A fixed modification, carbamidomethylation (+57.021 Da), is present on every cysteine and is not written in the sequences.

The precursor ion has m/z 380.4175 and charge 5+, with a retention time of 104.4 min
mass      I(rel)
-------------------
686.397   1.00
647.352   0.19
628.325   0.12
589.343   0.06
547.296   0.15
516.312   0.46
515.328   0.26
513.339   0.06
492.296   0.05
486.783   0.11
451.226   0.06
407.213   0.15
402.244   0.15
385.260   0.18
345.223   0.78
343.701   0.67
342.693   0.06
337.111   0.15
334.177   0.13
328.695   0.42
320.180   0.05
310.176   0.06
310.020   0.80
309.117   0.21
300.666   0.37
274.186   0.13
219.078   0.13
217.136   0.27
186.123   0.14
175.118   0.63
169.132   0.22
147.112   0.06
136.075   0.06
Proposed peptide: RKGDNLELTGKPPFAVR
Certainty: confident, 99%
Modifications: none
Theoretical neutral mass: 1897.0534 Da
Intensity explained: 47%
Bonds covered: 9 of 16
Source protein: Transcriptional regulator, Cro/CI family (PP_0852, Q88PJ8)
Position in protein: 286-302
Taxon: Pseudomonas putida
Peak identities:
- 175.118: y(1)
- 186.123: internal-KG
- 274.186: y(2)
- 334.177: b(6)-NH3(2+)
- 342.693: b(6)(2+)
- 343.701: y(6)(2+)
- 345.223: y(3)
- 407.213: b(7)(2+)
- 486.783: y(9)(2+)
- 492.296: y(4)
- 589.343: y(5)
- 686.397: y(6)

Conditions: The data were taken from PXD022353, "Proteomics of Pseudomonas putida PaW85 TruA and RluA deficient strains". The sample under study is from Pseudomonas putida KT2440. Experimental condition: strain: PaW85 (KT2440 isogenic); material: whole cells; genotype: rluA deletion; medium: M9 glucose + casamino acids; time: mid-log phase. The peptides come from proteins digested with trypsin. The mass spectrometer used for acquisition was LTQ Orbitrap XL.